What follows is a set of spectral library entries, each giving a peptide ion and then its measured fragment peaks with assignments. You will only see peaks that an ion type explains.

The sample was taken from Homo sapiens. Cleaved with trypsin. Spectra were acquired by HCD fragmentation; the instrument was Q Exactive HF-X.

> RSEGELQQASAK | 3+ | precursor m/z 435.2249
101.071	290	imm. Q
102.056	150	imm. E
112.087	85	imm. R-NH3
129.102	357	y1-H2O
130.086	127	y1-NH3
147.113	256	y1
218.151	117	y2
305.185	161	y3
373.184	118	b3
376.219	218	y4
430.203	200	b4
486.268	78	y5-H2O
487.249	206	y5-NH3
504.275	217	y5
531.251	170	a5
559.247	999	b5
615.312	271	y6-NH3
632.335	148	y6
672.325	212	b6
Match confidence: 0.99